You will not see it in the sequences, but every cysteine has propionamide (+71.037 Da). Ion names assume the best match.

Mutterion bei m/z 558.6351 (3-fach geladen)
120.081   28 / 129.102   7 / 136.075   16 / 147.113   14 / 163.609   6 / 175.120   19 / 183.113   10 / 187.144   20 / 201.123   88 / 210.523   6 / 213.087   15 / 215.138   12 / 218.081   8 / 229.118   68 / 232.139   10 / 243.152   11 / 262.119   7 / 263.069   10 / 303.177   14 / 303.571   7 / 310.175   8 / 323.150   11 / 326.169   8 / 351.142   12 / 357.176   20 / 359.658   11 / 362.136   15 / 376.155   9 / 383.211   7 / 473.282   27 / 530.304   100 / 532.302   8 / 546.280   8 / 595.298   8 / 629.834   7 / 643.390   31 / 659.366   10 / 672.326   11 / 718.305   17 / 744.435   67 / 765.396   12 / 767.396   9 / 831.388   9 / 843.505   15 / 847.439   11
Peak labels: 175.120 y1, 187.144 TL-CO internal, 201.123 a2, 215.138 TL internal, 229.118 b2, 232.139 y2, 263.069 DM(ox) internal, 303.177 y3, 357.176 b3, 362.136 VDM(ox) internal, 376.155 DM(ox)I internal, 473.282 y5, 530.304 y6, 643.390 y7, 659.366 y13^2+, 718.305 b6, 744.435 y8, 767.396 b7-CH4SO, 831.388 b7, 843.505 y9
Best candidate: DLQVDM(ox)IVTLGGLAGR 99%
Precursor mass error: +1.0 ppm
Bond coverage: 11 of 15
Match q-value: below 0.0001
Source protein: Thiamine pyrophosphokinase 1 (TPK1, Q5E9T4)
Position in protein: 116-131
Species: Bos taurus
Neutral mass: 1672.883 Da

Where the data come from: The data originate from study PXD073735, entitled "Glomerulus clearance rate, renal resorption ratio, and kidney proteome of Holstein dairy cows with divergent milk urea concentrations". Taxonomy: Bos taurus. Sample conditions: strain: German Holstein; material: kidney cortex and medulla; medium: total mixed ration, 15% crude protein. Cleaved with trypsin. Data acquired on Q Exactive HF.